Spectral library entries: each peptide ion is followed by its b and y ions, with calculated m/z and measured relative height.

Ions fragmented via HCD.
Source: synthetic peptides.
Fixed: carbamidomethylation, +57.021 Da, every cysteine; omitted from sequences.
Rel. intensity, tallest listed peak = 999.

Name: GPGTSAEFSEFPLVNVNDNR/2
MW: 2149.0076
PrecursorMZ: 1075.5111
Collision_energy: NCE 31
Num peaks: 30
155.081 120 b2
175.119 80 y1
212.103 80 b3
289.162 669 y2
313.151 140 b4
400.183 50 b5
404.189 80 y3
471.220 60 b6
518.232 220 y4
600.262 130 b7
617.300 140 y5
731.343 509 y6
747.331 70 b8
830.411 160 y7
834.363 20 b9
943.496 60 y8
963.405 60 b10
1040.548 999 y9
1110.474 50 b11
1187.617 380 y10
1316.659 160 y11
1320.611 10 b13
1403.691 340 y12
1419.679 20 b14
1533.722 30 b15
1550.760 260 y13
1679.802 120 y14
1750.839 70 y15
1837.871 60 y16
1995.941 10 y18

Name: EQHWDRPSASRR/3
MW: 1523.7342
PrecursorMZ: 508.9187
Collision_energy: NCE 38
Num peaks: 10
175.119 999 y1
258.108 50 b2
337.191 170 y6^2+
395.167 140 b3
415.241 380 y7^2+
472.755 190 y8^2+
565.794 679 y9^2+
634.324 330 y10^2+
673.374 150 y6
675.819 100 b11^2+

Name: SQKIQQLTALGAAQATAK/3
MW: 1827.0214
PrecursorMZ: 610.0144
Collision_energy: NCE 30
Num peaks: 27
147.113 20 y1
216.098 180 b2
218.150 40 y2
293.171 10 b5^2+
319.198 50 y3
344.193 40 b3
357.201 60 b6^2+
390.235 80 y4
413.743 40 b7^2+
415.740 60 y9^2+
457.277 50 b4
464.267 110 b8^2+
499.785 100 b9^2+
518.293 90 y5
556.327 30 b10^2+
585.336 80 b5
589.330 220 y6
660.367 180 y7
686.383 30 y14^2+
713.394 120 b6
717.389 999 y8
826.478 60 b7
830.473 260 y9
901.510 190 y10
927.526 30 b8
998.563 100 b9
1002.558 130 y11

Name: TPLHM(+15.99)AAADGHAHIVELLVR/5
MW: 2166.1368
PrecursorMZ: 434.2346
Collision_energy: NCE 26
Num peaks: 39
175.119 270 y1
194.139 80 y3^2+
199.108 50 b2
225.129 20 b4^2+
250.681 50 y4^2+
274.187 639 y2
334.165 60 b6^2+
369.684 60 b7^2+
387.271 869 y3
415.247 50 y11^3+
442.872 320 b13^3+
449.251 70 b4
462.716 30 b9^2+
480.566 60 b14^3+
500.355 589 y4
513.589 20 b15^3+
525.327 20 y9^2+
556.603 100 b16^3+
559.756 70 b11^2+
593.856 20 y10^2+
594.298 30 b17^3+
595.275 120 b12^2+
596.286 50 b5
619.325 50 y17^3+
629.398 999 y5
657.019 20 y18^3+
663.804 789 b13^2+
667.323 20 b6
679.881 60 y12^2+
715.399 140 y13^2+
720.346 180 b14^2+
728.466 200 y6
750.918 20 y14^2+
769.880 60 b15^2+
809.397 20 b8
834.402 110 b16^2+
841.551 50 y7
981.446 20 b10
1189.542 30 b12

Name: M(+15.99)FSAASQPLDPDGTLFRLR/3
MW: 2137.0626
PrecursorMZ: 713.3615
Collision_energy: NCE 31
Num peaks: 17
175.119 90 y1
295.111 250 b2
382.143 110 b3
431.767 230 y7^2+
453.180 20 b4
524.217 20 b5
537.806 999 y9^2+
595.320 20 y10^2+
700.388 410 y12^2+
764.418 40 y13^2+
807.934 240 y14^2+
843.452 180 y15^2+
862.526 160 y7
878.971 180 y16^2+
922.487 330 y17^2+
996.021 40 y18^2+
1074.605 170 y9